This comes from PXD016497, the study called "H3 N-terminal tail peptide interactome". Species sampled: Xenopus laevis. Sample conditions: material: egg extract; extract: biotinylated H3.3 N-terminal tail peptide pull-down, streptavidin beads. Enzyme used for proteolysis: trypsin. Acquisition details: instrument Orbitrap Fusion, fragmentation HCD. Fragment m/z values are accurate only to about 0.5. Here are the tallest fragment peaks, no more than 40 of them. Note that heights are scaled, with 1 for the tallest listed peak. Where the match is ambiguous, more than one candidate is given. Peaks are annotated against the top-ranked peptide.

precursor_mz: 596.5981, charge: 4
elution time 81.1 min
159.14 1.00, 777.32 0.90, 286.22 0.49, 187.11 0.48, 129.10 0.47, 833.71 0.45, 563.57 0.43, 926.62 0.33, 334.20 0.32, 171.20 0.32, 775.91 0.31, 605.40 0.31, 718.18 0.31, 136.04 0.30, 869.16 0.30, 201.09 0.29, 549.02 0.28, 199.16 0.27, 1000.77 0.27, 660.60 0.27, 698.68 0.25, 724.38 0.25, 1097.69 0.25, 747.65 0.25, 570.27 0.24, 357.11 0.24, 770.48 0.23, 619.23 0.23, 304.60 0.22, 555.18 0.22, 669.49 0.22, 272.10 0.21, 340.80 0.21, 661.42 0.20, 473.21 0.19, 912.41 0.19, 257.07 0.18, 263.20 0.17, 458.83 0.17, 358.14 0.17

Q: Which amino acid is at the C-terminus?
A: K (lysine).

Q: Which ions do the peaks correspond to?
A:
159.14  a2
777.32  y14^2
286.22  b3
187.11  b2
129.10  y1-H2O
833.71  y15^2
926.62  y17^2
605.40  y11^2
718.18  b7
869.16  y16^2
549.02  y10^2
660.60  y12-H2O^2
698.68  y6
570.27  y5
669.49  y12^2
912.41  y8
257.07  y4^2 or y2-H2O

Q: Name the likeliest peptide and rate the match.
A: SVVVFDALSQQILATLKGHTKK
How sure: 0.99